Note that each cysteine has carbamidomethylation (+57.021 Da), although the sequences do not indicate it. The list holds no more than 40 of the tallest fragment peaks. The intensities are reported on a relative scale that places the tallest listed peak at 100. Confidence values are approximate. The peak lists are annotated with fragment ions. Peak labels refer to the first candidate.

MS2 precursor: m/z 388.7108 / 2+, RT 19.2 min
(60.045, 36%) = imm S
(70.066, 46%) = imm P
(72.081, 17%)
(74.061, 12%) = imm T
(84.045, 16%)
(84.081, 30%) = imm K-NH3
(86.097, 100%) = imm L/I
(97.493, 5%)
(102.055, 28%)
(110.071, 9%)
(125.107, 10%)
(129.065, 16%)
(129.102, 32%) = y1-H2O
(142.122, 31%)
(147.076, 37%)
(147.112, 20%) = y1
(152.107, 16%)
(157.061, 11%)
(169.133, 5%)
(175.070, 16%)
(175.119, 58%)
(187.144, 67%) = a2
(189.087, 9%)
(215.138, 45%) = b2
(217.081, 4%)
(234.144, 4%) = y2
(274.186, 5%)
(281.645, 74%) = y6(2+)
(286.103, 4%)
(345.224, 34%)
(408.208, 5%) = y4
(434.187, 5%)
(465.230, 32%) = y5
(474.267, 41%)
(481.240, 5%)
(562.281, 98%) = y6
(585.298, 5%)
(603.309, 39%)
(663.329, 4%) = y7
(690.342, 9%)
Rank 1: LTPGSSSK (near certain)
Elemental formula: C32H57N9O13 | Error: -0.7 ppm | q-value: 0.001 | Species: Macaca mulatta | Residues whose order the peaks leave open: none
Probably mixed in: SSEEAVR, 2+, precursor 389.19. Ions: b2 175.07 | y1 175.12 | y2 274.19 | y3 345.22 | y4 474.27 | y5 603.31 | y6 690.34

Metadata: The study's record names Macaca mulatta and Rattus norvegicus. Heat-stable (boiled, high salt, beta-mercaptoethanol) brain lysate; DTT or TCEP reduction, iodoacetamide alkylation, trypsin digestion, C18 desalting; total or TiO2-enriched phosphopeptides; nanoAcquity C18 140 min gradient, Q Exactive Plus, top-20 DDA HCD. Sample conditions: material: dorsolateral prefrontal cortex; time: 19.5 years of age; age group: aged, low tau phosphorylation; extract: heat-stable fraction, total lysate (unenriched). Digestion enzyme: trypsin.